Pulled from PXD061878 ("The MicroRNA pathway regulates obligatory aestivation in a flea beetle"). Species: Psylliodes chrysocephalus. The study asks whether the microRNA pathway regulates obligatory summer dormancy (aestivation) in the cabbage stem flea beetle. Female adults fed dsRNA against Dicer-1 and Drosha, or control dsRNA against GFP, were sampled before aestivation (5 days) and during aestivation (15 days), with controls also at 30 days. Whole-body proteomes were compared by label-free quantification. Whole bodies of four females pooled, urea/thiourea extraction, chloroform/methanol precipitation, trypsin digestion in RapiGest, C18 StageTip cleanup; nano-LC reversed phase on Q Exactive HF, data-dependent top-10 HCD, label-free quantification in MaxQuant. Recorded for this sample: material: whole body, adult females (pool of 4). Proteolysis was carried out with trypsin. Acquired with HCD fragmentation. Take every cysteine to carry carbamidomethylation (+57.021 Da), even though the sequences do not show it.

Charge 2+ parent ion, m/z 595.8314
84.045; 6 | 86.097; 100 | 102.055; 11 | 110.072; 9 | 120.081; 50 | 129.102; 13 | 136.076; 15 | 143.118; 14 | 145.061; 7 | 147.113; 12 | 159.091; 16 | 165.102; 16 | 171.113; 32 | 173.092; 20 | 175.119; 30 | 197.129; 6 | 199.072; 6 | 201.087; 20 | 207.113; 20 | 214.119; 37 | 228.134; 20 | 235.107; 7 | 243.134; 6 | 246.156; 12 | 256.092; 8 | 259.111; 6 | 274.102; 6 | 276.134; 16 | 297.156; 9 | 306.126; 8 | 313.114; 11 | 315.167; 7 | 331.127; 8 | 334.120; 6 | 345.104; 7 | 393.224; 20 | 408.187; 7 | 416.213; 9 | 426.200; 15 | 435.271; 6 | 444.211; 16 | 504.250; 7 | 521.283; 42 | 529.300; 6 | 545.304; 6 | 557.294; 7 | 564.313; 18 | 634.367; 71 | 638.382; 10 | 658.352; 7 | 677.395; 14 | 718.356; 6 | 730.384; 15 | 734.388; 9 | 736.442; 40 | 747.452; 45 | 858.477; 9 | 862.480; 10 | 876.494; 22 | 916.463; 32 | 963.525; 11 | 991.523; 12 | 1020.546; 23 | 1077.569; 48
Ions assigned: [(175.119, "y1 +R"), (246.156, "y2 +A"), (393.224, "y3 +F"), (521.283, "y4 +Q"), (634.367, "y5 +I"), (747.452, "y6 +I"), (876.494, "y7 +E"), (963.525, "y8 +S"), (1020.546, "y9 +G"), (1077.569, "y10 +G"), (171.113, "b2 +LG"), (228.134, "b3 +G"), (315.167, "b4 +S"), (444.211, "b5 +E"), (557.294, "b6 +I"), (858.477, "y7-H2O"), (297.156, "b4-H2O"), (426.200, "b5-H2O"), (143.118, "a2"), (416.213, "a5"), (529.300, "a6"), (145.061, "internal GS"), (243.134, "internal EI"), (256.092, "internal GSE-H2O"), (274.102, "internal GSE"), (276.134, "internal QF"), (331.127, "internal GGSE"), (84.045, "E-H2O immonium"), (86.097, "L/I immonium"), (102.055, "E immonium"), (120.081, "F immonium")]
Hits: {"LGGSEIIQFAR": "99%"}
Modified residues: none
Calculated monoisotopic mass: 1189.6455 Da
Observed mass: 1189.648 Da